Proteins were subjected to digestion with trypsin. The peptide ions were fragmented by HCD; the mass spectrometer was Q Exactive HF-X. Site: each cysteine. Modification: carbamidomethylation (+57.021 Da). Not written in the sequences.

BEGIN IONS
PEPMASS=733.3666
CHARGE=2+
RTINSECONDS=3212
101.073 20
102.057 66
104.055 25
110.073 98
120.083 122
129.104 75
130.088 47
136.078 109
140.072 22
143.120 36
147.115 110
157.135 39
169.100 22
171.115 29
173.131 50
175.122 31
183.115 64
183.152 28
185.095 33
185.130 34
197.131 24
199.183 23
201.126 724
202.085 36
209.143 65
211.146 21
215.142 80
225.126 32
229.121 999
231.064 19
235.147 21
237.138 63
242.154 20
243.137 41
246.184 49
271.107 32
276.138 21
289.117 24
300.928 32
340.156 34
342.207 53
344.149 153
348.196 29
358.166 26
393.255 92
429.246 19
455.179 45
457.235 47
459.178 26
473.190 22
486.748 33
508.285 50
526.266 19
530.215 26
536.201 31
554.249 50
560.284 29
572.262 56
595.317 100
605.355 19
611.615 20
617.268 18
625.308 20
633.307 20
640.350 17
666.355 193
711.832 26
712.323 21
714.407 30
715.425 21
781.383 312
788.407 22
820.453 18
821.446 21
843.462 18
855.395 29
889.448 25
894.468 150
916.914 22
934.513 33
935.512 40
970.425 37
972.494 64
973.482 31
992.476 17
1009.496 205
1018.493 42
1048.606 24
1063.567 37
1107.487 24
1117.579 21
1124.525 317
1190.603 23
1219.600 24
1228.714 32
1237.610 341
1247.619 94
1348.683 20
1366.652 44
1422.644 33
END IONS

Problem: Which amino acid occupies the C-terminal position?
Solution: Lysine, written K.

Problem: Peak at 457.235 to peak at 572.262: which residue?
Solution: The interval measures 115.027 and matches aspartate (D), residue mass 115.027.

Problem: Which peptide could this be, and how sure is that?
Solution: VELDDLDASDFVK
How sure: confident, 99%

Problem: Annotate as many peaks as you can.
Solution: 102.06: imm(E), 120.08: imm(F), 129.10: y1-H2O, 130.09: y1-NH3, 147.12: y1, 201.13: a2, 215.14: EL-CO internal, 225.13: EL-H2O internal, 229.12: b2, 231.06: DD internal, 243.14: EL internal, 246.18: y2, 340.16: ELD-H2O internal, 342.21: b3, 344.15: LDD internal, 358.17: ELD internal, 393.26: y3, 457.24: b4, 459.18: DDLD internal, 473.19: ELDD internal, 508.29: y4, 554.25: b5-H2O, 572.26: b5, 595.32: y5, 666.36: y6, 781.38: y7, 894.47: y8, 992.48: y9-NH3, 1009.50: y9, 1124.53: y10, 1219.60: y11-H2O, 1237.61: y11, 1366.65: y12